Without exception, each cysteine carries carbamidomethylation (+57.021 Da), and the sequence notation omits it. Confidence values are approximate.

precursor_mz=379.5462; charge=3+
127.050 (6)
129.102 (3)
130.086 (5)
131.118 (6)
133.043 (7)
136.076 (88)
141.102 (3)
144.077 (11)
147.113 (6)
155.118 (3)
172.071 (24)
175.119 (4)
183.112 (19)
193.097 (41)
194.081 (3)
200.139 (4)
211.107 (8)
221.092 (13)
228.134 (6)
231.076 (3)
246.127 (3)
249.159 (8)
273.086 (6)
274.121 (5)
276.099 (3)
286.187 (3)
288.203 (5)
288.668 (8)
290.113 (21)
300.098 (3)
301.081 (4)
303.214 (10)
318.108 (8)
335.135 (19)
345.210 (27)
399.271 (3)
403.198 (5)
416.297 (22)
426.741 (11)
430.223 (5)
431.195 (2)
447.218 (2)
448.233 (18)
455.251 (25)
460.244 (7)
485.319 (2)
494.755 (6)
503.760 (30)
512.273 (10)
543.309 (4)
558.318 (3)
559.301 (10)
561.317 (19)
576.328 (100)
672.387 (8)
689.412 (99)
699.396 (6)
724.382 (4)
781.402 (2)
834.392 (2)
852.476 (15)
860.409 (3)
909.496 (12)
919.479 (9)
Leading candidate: LNGYLCLRK
Certainty: 99%
Modifications: only the fixed ones | Chemical formula: C50H85N15O13S | Explained intensity: 77% | Backbone bonds with an ion: 8 of 8 | Measured neutral mass: 1135.617 Da
Matched peaks:
ion	m/z
y4	576.328
y5	689.412
imm Y	136.076
internal GY-CO	193.097
y8-NH3²⁺	503.760
y5²⁺	345.210
y7²⁺	455.251
internal NG	172.071
y3	416.297
internal NGY	335.135
y6	852.476
internal GY	221.092
y7	909.496
y6²⁺	426.741
internal NG-CO	144.077
y2	303.214
y8²⁺	512.273
y4-NH3	559.301
b2-NH3	211.107
y4²⁺	288.668
y5-NH3	672.387
imm C(cam)	133.043
b2	228.134
y1	147.113
y1-NH3	130.086
internal LC	274.121
internal CLR	430.223
a2	200.139
internal LCLR	543.309
internal LC-CO	246.127
y1-H2O	129.102
y2-NH3	286.187
y4-H2O	558.318
y3-NH3	399.271
b4-NH3	431.195

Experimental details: Cleavage enzyme: trypsin. Run on Orbitrap Exploris 480, fragmented with HCD.